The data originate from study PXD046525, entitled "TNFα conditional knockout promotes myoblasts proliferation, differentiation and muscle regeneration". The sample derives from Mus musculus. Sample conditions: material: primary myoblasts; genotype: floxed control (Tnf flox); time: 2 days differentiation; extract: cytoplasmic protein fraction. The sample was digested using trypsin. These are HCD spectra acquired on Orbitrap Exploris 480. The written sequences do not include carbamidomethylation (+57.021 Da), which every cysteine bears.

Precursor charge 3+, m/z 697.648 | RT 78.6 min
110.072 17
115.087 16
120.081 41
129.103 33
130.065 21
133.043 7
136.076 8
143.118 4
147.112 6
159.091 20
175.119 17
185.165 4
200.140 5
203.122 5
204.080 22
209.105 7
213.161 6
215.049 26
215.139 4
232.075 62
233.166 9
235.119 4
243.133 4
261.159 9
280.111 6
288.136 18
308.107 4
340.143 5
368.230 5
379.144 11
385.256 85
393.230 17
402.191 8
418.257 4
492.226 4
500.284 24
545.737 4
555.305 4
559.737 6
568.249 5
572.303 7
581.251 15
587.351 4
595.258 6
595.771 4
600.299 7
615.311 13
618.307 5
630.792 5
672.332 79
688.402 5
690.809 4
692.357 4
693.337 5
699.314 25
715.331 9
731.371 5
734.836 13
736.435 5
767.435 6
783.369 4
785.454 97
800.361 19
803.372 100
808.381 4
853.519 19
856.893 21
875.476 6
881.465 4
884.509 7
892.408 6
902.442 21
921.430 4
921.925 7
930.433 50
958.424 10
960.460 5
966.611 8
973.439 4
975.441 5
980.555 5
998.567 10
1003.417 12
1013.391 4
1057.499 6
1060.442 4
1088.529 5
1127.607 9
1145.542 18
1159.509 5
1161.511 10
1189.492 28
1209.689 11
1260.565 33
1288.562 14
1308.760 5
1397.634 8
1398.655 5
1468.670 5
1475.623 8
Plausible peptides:
1. ACFLMAHN(deam)GWVMGDDPLR | high, 99%
Modifications: deamidation on N8 | Molecular formula: C91H135N25O26S3 | Share of listed intensity explained: 62% | Bond coverage: 15 of 17 | Taxon: Mus musculus | Order taken from the database: A1-C2, P16-L17
Matched peaks:
Imm-H 110.072
Imm-F 120.081
Imm-C(cam) 133.043
Imm-W 159.091
y1 175.119
a2 204.080
int(AH) 209.105
b2 232.075
int(FL-CO) 233.166
int(FL) 261.159
int(CF-CO) 280.111
int(VMG) 288.136
int(CF) 308.107
int(MAH) 340.143
y3-NH3 368.230
b3 379.144
y3 385.256
y7++ 402.191
b4 492.226
y4 500.284
b10++ 595.258
y5 615.311
y11++ 630.792
y6 672.332
y12-NH3++ 690.809
y12++ 699.314
y13++ 734.836
y14++ 800.361
y7 803.372
y15++ 856.893
y8 902.442
y16-H2O++ 921.430
y16-NH3++ 921.925
y16++ 930.433
b9 1003.417
y9 1088.529
y10 1145.542
b10 1189.492
y11 1260.565
b11 1288.562
y12 1397.634
y13 1468.670